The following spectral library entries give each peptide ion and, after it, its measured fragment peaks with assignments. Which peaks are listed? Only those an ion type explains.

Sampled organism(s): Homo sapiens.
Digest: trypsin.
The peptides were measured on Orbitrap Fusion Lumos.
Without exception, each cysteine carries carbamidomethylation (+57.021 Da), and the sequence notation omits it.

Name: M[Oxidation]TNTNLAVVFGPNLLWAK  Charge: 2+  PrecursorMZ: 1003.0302
159.091	10	immonium W
212.102	10	internal PN
216.097	22	internal TN
218.150	13	y(2)
221.095	11	a(2)
228.135	11	internal NL
249.090	33	b(2)
325.186	11	internal PNL
345.122	12	b(3)-H2O
363.134	15	b(3)
382.211	13	internal GPNL
404.229	51	y(3)
416.191	11	internal FGPN
446.170	13	b(4)-H2O
464.180	18	b(4)
517.313	31	y(4)
561.196	13	b(5)-NH3
578.221	18	b(5)
673.298	12	b(6)-H2O
674.283	19	b(6)-NH3
691.310	38	b(6)
762.351	21	b(7)
841.492	32	y(7)
844.381	12	b(8)-NH3
898.511	88	y(8)
1045.582	88	y(9)
1144.648	100	y(10)
1243.722	64	y(11)
1314.751	78	y(12)
Estimated probability: 0.99

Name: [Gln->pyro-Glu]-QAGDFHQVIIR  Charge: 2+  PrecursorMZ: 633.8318
120.080	32	immonium F
129.112	7	immonium R
158.092	10	y(1)-NH3
175.118	84	y(1)
285.135	19	internal FH
288.201	28	y(2)
341.216	21	internal QVI
355.125	28	b(4)
383.239	45	y(6)(2+)
401.285	39	y(3)
456.773	22	y(7)(2+)
500.352	43	y(4)
611.256	30	a(6)
624.826	12	prec-H2O(2+)
628.411	100	y(5)
639.242	31	b(6)
765.468	42	y(6)
767.307	38	b(7)
866.374	29	b(8)
979.461	23	b(9)
Estimated probability: 0.99

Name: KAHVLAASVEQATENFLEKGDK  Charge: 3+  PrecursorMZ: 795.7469
200.139	18	b(2)
310.701	18	b(6)(2+)
319.162	57	y(3)
389.732	21	b(8)(2+)
421.254	23	internal AHVL
436.266	29	b(4)
447.256	55	y(4)
503.789	33	b(10)(2+)
540.270	24	y(9)(2+)
576.294	29	y(5)
689.376	45	y(6)
691.422	60	b(7)
760.442	41	b(8)-H2O
778.452	66	b(8)
836.447	50	y(7)
950.496	62	y(8)
975.503	76	y(18)(2+)
1006.562	73	b(10)
1079.537	74	y(9)
1180.581	100	y(10)
1234.574	23	y(11)-NH3
1251.622	75	y(11)
1362.647	27	y(12)-NH3
1379.698	31	y(12)
Estimated probability: 0.99

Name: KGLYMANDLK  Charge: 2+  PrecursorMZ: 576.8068
129.102	78	y(1)-H2O
130.086	23	y(1)-NH3
136.075	7	immonium Y
147.112	52	y(1)
168.113	3	b(2)-H2O
169.096	8	b(2)-NH3
171.113	2	internal GL
186.123	18	b(2)
230.076	4	internal ND
242.185	8	y(2)-H2O
243.169	2	y(2)-NH3
249.160	3	internal LY-CO
260.196	85	y(2)
271.212	4	a(3)
277.156	2	internal LY
281.197	8	b(3)-H2O
282.181	7	b(3)-NH3
295.111	2	internal YM
299.207	13	b(3)
301.114	8	internal AND
334.176	9	internal GLY
343.163	2	internal NDL
357.215	2	y(3)-H2O
375.223	5	y(3)
408.192	2	internal LYM
432.154	8	internal MAND
434.274	7	a(4)
444.260	2	b(4)-H2O
445.243	3	b(4)-NH3
447.212	2	b(8)(2+)
462.270	15	b(4)
465.216	3	internal GLYM
472.240	3	y(4)-NH3
489.265	11	y(4)
560.303	22	y(5)
565.316	3	a(5)
567.800	5	prec-H2O(2+)
568.295	21	prec-NH3(2+)
593.310	14	b(5)
664.346	12	b(6)
691.343	33	y(6)
761.367	3	b(7)-NH3
778.389	6	b(7)
836.394	2	y(7)-H2O
854.405	45	y(7)
865.422	3	a(8)
876.394	14	b(8)-NH3
893.416	100	b(8)
967.487	20	y(8)
978.503	5	a(9)
989.478	4	b(9)-NH3
1006.499	20	b(9)
1024.510	80	y(9)
Estimated probability: 0.99